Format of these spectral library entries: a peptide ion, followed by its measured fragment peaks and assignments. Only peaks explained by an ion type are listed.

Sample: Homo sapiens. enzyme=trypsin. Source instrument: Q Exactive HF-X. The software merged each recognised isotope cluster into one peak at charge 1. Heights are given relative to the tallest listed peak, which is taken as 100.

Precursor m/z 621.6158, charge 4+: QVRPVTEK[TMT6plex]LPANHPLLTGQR
mz 101.071 intensity 4 a1
mz 110.072 intensity 100 imm H
mz 112.087 intensity 4 imm R-NH3
mz 141.103 intensity 5 int(PA-CO)
mz 158.093 intensity 4 y1-NH3
mz 169.098 intensity 12 int(PA)
mz 175.119 intensity 19 y1
mz 183.150 intensity 34 int(LP-CO)
mz 200.140 intensity 4 a2
mz 211.145 intensity 22 int(LP)
mz 230.171 intensity 30 whole tag
mz 283.141 intensity 8 int(PAN)
mz 324.229 intensity 5 int(PLL)
mz 343.173 intensity 4 y3-NH3
mz 360.200 intensity 8 y3
mz 444.221 intensity 5 y4-NH3
mz 461.248 intensity 24 y4
mz 574.332 intensity 52 y5
mz 575.846 intensity 3 b8-NH3 2+
mz 588.354 intensity 3 int(TEK[TMT6plex])
mz 687.418 intensity 41 y6
mz 767.441 intensity 3 y7-NH3
mz 784.470 intensity 88 y7
mz 810.449 intensity 4 b7
mz 897.563 intensity 3 int(PVTEK[TMT6plex]L)
mz 903.518 intensity 3 y8-H2O
mz 1139.714 intensity 4 a8
mz 1149.693 intensity 11 b8-H2O
mz 1167.708 intensity 31 b8
mz 1203.663 intensity 4 y11
mz 1242.225 intensity 5 parent 2+
mz 1252.799 intensity 22 a9
mz 1262.779 intensity 5 b9-H2O
mz 1280.792 intensity 46 b9
mz 1420.888 intensity 14 a11
mz 1430.868 intensity 4 b11-H2O
mz 1448.884 intensity 23 b11
mz 1534.932 intensity 22 a12
mz 1544.909 intensity 28 b12-H2O
mz 1562.926 intensity 90 b12
mz 1671.990 intensity 22 a13
mz 1682.960 intensity 12 b13-NH3
mz 1699.986 intensity 13 b13
P(correct): 0.99

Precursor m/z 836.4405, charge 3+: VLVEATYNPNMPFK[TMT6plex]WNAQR
mz 101.071 intensity 6 imm Q
mz 102.055 intensity 5 imm E
mz 120.081 intensity 15 imm F
mz 136.076 intensity 36 imm Y
mz 155.082 intensity 5 int(AT-H2O)
mz 159.092 intensity 5 imm W
mz 173.093 intensity 8 int(AT)
mz 175.119 intensity 31 y1
mz 184.109 intensity 9 int(NP-CO)
mz 185.165 intensity 100 a2
mz 201.088 intensity 10 int(EA)
mz 201.124 intensity 15 int(VE-CO)
mz 212.104 intensity 52 int(NP)
mz 213.160 intensity 100 b2
mz 229.119 intensity 30 int(VE)
mz 230.171 intensity 63 whole tag
mz 278.114 intensity 11 int(YN)
mz 284.125 intensity 11 int(EAT-H2O)
mz 300.156 intensity 16 int(VEA)
mz 302.136 intensity 7 int(EAT)
mz 312.229 intensity 10 b3
mz 342.203 intensity 6 int(LVE)
mz 343.144 intensity 6 int(PNM)
mz 374.216 intensity 6 y3
mz 379.162 intensity 5 int(TYN)
mz 488.259 intensity 6 y4
mz 674.339 intensity 9 y5
mz 1258.693 intensity 10 y8-NH3
mz 1275.719 intensity 68 y8
mz 1406.760 intensity 22 y9
mz 1503.775 intensity 5 y10-NH3
mz 1520.804 intensity 10 y10
mz 1600.832 intensity 9 y11-NH3
mz 1617.857 intensity 96 y11
mz 1714.874 intensity 5 y12-NH3
mz 1731.899 intensity 20 y12
mz 1894.966 intensity 8 y13
mz 1996.010 intensity 5 y14
mz 2067.048 intensity 6 y15
P(correct): 0.99

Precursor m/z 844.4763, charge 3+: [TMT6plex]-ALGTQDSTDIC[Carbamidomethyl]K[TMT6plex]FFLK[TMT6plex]
mz 101.071 intensity 7 imm Q
mz 120.081 intensity 24 imm F
mz 230.171 intensity 100 whole tag
mz 273.213 intensity 16 a1
mz 301.208 intensity 31 b1
mz 376.277 intensity 33 y1
mz 386.297 intensity 5 a2
mz 414.293 intensity 13 b2
mz 471.316 intensity 10 b3
mz 489.362 intensity 10 y2
mz 572.363 intensity 6 b4
mz 636.431 intensity 10 y3
mz 700.422 intensity 4 b5
mz 783.499 intensity 10 y4
mz 815.448 intensity 13 b6
mz 1118.557 intensity 16 b9
mz 1300.789 intensity 10 y6
mz 1413.874 intensity 18 y7
mz 1716.983 intensity 10 y10
mz 1720.936 intensity 4 a12
mz 1748.932 intensity 5 b12
mz 1896.004 intensity 5 b13
mz 2044.073 intensity 6 y13-NH3
mz 2118.139 intensity 5 y14
mz 2231.217 intensity 4 y15
mz 2531.426 intensity 52 parent
P(correct): 0.99

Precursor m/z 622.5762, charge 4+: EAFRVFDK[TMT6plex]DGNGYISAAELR
mz 102.055 intensity 8 a1
mz 112.087 intensity 4 imm R-NH3
mz 120.081 intensity 35 imm F
mz 136.076 intensity 100 imm Y
mz 158.093 intensity 11 y1-NH3
mz 159.077 intensity 11 int(SA)
mz 173.093 intensity 7 a2
mz 175.119 intensity 31 y1
mz 201.088 intensity 11 b2
mz 230.114 intensity 8 int(SAA)
mz 230.171 intensity 61 whole tag
mz 271.177 intensity 11 y2-NH3
mz 272.125 intensity 4 int(AAE)
mz 288.204 intensity 38 y2
mz 359.157 intensity 8 int(SAAE)
mz 417.247 intensity 7 y3
mz 486.248 intensity 7 b4-H2O
mz 488.284 intensity 26 y4
mz 504.258 intensity 4 b4
mz 559.321 intensity 24 y5
mz 585.316 intensity 7 b5-H2O
mz 646.354 intensity 86 y6
mz 759.438 intensity 21 y7
mz 847.413 intensity 4 b7-H2O
mz 865.429 intensity 29 b7
mz 1204.668 intensity 7 b8-H2O
mz 1319.699 intensity 15 b9-H2O
mz 1337.709 intensity 28 b9
mz 1376.719 intensity 8 b10-H2O
mz 1394.734 intensity 6 b10
mz 1480.774 intensity 5 a11
mz 1490.764 intensity 8 b11-H2O
mz 1508.774 intensity 23 b11
mz 1537.799 intensity 30 a12
mz 1547.782 intensity 22 b12-H2O
mz 1565.796 intensity 56 b12
P(correct): 0.99